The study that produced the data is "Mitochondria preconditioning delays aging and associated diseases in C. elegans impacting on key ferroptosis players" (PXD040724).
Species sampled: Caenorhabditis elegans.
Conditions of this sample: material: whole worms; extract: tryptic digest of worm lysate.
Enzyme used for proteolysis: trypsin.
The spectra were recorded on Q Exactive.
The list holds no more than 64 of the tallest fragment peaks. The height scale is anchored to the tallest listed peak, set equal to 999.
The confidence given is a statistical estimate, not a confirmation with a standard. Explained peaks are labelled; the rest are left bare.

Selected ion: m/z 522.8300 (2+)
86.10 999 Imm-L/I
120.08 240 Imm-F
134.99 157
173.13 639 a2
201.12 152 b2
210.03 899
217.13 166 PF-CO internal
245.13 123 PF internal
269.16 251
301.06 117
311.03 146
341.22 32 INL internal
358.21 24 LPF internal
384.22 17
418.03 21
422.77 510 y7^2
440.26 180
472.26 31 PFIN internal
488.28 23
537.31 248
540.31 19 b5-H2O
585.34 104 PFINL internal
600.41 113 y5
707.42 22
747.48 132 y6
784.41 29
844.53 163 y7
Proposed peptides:
1. SLPFINLIK - 90%
Modifications: none
Elemental formula: C51H85N11O12
Precursor error: +7.2 ppm
Intensity explained: 62%
Bond coverage: 3 of 8
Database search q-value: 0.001
Source protein: Serine/threonine-protein phosphatase 6 regulatory subunit (saps-1, B2D6K9)
Protein positions: 390-398
Neutral mass: 1043.645 Da
Order not fixed by the main ion series: S1-L2, I5-K9